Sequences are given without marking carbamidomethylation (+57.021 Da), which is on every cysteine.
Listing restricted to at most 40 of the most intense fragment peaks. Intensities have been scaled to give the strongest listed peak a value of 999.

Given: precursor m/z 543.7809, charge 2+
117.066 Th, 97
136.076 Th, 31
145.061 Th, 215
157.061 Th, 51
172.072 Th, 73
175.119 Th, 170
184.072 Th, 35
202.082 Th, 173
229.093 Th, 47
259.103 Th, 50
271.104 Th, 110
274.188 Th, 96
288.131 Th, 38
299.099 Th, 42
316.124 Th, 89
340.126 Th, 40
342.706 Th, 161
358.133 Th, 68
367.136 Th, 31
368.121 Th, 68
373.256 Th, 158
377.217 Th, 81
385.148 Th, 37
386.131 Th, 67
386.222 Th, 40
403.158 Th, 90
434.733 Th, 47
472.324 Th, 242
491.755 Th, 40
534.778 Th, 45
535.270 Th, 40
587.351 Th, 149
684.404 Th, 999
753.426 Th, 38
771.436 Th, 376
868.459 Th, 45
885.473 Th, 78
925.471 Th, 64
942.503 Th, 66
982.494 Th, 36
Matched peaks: 175.119 -> y1, 274.188 -> y2, 373.256 -> y3, 472.324 -> y4, 587.351 -> y5, 684.404 -> y6, 342.706 -> y6^2+, 771.436 -> y7, 386.222 -> y7^2+, 885.473 -> y8, 942.503 -> y9, 145.061 -> b2, 202.082 -> b3, 316.124 -> b4, 403.158 -> b5, 753.426 -> y7-H2O, 377.217 -> y7-H2O^2+, 868.459 -> y8-NH3, 434.733 -> y8-NH3^2+, 925.471 -> y9-NH3, 982.494 -> y10-NH3, 491.755 -> y10-NH3^2+, 184.072 -> b3-H2O, 299.099 -> b4-NH3, 385.148 -> b5-H2O, 386.131 -> b5-NH3, 117.066 -> a2, 288.131 -> a4, 534.778 -> prec-H2O^2+, 535.270 -> prec-NH3^2+, 172.072 -> internal GN, 229.093 -> internal GGN, 259.103 -> internal GNS
Sequences that fit:
#1 SGGNSPDVVVR | confident
Modifications: none; Calculated mass: 1085.5465 Da; Mass error: +0.7 ppm; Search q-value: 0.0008; Protein: Metalloendopeptidase (RvY_04440-1, A0A1D1UYF1); Protein positions: 22-32; Observed mass: 1085.547 Da; Specificity: one end was not made by the enzyme; Order not shown by the fragments: S1-G2

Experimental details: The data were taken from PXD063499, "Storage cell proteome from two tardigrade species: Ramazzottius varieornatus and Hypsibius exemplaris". Species in the dataset: Ramazzottius varieornatus and Hypsibius exemplaris. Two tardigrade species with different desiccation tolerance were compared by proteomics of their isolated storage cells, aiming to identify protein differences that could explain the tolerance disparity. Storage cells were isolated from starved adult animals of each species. Digestion enzyme: trypsin. Instrument: Orbitrap Exploris 480; fragmentation: HCD.